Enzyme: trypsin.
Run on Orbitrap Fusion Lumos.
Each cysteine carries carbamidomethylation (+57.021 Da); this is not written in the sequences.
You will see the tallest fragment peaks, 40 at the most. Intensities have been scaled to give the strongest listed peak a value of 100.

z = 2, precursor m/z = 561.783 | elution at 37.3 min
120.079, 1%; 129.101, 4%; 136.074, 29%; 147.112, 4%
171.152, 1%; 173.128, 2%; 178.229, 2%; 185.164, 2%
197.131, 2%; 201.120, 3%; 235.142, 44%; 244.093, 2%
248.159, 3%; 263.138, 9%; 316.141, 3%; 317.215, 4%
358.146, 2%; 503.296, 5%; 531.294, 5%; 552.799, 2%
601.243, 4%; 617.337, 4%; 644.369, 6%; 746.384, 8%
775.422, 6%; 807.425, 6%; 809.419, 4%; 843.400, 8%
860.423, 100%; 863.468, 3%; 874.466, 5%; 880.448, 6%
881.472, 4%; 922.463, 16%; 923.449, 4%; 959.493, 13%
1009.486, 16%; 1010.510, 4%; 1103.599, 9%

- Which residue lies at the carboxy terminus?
  The residue is lysine (K).

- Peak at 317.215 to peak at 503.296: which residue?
  Gap: 186.081 | Match: tryptophan (W) | Residue mass: 186.079

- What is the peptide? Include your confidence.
  1. YVNENWGIK	0.99

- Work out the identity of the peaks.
  860.423 -> y7; 235.142 -> a2; 136.074 -> immonium Y; 959.493 -> y8; 263.138 -> b2; 746.384 -> y6; 843.400 -> y7-NH3; 503.296 -> y4; 147.112 -> y1; 317.215 -> y3; 129.101 -> y1-H2O; 617.337 -> y5; 244.093 -> internal NE

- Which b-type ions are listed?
  b2.

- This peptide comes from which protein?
  NADH dehydrogenase [ubiquinone] iron-sulfur protein 6, mitochondrial (ND-13A, Q9VMU0), residues 62 to 70.

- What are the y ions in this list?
  y1, y3, y4, y5, y6, y7 and y8.